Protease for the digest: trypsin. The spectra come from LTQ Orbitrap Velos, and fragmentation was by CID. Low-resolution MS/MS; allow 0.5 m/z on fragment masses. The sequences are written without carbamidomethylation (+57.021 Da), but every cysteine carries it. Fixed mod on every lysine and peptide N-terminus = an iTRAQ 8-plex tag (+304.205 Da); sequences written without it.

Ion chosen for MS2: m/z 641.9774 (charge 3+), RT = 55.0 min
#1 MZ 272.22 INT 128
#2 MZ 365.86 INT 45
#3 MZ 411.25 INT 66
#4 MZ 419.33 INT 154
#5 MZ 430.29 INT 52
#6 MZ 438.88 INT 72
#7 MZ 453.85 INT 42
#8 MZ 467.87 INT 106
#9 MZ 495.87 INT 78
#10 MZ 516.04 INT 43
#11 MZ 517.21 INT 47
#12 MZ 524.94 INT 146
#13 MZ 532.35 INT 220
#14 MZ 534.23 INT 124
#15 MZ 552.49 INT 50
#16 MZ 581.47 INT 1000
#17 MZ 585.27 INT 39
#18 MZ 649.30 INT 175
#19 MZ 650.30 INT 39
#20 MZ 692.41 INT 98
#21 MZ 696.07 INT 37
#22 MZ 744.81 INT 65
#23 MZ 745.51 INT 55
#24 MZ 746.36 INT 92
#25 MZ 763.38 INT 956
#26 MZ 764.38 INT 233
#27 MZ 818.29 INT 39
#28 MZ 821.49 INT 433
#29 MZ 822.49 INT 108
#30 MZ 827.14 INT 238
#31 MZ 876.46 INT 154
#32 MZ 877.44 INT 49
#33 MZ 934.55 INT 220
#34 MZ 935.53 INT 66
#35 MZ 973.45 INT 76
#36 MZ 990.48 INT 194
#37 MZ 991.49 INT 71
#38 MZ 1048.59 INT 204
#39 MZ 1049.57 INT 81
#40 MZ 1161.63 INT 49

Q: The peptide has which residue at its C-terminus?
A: Arginine, R.

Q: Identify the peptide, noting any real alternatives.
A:
  NLCEININDDM[Oxidation]PR (confident, 99%)

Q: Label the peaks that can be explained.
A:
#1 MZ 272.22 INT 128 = y2
#2 MZ 365.86 INT 45 = none
#3 MZ 411.25 INT 66 = b4 2+
#4 MZ 419.33 INT 154 = b1 or y3
#5 MZ 430.29 INT 52 = none
#6 MZ 438.88 INT 72 = y7 2+
#7 MZ 453.85 INT 42 = none
#8 MZ 467.87 INT 106 = b5 2+
#9 MZ 495.87 INT 78 = y8 2+
#10 MZ 516.04 INT 43 = b6-H2O 2+
#11 MZ 517.21 INT 47 = y4-NH3
#12 MZ 524.94 INT 146 = b6 2+
#13 MZ 532.35 INT 220 = b2
#14 MZ 534.23 INT 124 = y4
#15 MZ 552.49 INT 50 = y9 2+
#16 MZ 581.47 INT 1000 = b7 2+
#17 MZ 585.27 INT 39 = none
#18 MZ 649.30 INT 175 = y5
#19 MZ 650.30 INT 39 = y5 isotope
#20 MZ 692.41 INT 98 = b3
#21 MZ 696.07 INT 37 = b9 2+
#22 MZ 744.81 INT 65 = none
#23 MZ 745.51 INT 55 = none
#24 MZ 746.36 INT 92 = y6-NH3
#25 MZ 763.38 INT 956 = y6
#26 MZ 764.38 INT 233 = y6 isotope
#27 MZ 818.29 INT 39 = none
#28 MZ 821.49 INT 433 = b4
#29 MZ 822.49 INT 108 = b4 isotope
#30 MZ 827.14 INT 238 = b11 2+
#31 MZ 876.46 INT 154 = y7
#32 MZ 877.44 INT 49 = y7 isotope
#33 MZ 934.55 INT 220 = b5
#34 MZ 935.53 INT 66 = b5 isotope
#35 MZ 973.45 INT 76 = y8-NH3
#36 MZ 990.48 INT 194 = y8
#37 MZ 991.49 INT 71 = y8 isotope
#38 MZ 1048.59 INT 204 = b6
#39 MZ 1049.57 INT 81 = b6 isotope
#40 MZ 1161.63 INT 49 = b7